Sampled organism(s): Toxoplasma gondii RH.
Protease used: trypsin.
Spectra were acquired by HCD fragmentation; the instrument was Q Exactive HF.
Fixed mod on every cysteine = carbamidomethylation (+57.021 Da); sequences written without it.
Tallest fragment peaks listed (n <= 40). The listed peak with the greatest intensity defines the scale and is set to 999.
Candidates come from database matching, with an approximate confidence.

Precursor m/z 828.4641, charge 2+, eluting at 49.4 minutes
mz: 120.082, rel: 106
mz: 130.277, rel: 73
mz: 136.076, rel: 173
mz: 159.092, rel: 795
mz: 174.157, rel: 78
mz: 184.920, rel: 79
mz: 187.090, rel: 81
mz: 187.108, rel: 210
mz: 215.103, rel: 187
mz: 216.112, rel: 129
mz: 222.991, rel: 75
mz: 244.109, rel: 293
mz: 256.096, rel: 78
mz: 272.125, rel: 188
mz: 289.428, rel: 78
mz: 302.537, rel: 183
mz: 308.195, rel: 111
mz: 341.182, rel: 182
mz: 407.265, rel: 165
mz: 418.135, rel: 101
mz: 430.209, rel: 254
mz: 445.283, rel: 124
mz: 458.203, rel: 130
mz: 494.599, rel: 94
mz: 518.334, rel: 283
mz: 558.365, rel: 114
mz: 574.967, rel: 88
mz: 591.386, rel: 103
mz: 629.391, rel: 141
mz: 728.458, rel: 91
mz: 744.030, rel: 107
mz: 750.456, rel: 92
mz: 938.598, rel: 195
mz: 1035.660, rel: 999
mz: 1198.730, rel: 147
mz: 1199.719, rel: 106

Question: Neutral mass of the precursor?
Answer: The m/z less the proton mass (1.00728), all multiplied by 2, is 1654.914 Da.

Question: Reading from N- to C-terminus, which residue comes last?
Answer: It is lysine (K).

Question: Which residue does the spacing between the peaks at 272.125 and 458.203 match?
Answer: Observed 186.078, residue mass 186.079, matched to tryptophan (W).

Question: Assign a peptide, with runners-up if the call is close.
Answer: DVGWYPPLVALGLGAK (secure, 99%)

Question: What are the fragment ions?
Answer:
- 445.283: y5
- 558.365: y6 +L
- 629.391: y7 +A
- 728.458: y8 +V
- 938.598: y10 +PL
- 1035.660: y11 +P
- 518.334: y11^2
- 1198.730: y12 +Y
- 215.103: b2 +DV
- 272.125: b3 +G
- 458.203: b4 +W
- 187.108: a2
- 430.209: a4
- 216.112: GW-CO internal
- 244.109: GW internal
- 308.195: PPL internal
- 407.265: PPLV internal
- 591.386: PPLVAL internal
- 136.076: Imm-Y
- 159.092: Imm-W

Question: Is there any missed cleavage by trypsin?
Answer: No site was missed.

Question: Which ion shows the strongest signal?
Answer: The m/z 1035.660 peak is y11, meaning the last 11 residues (PPLVALGLGAK), charge 1+.

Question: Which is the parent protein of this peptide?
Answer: Choline transporter-like protein (BN1205_051530, B9Q3S1), residues 461 to 476.

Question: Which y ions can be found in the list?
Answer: y5, y6, y7, y8, y10, y11 and y12.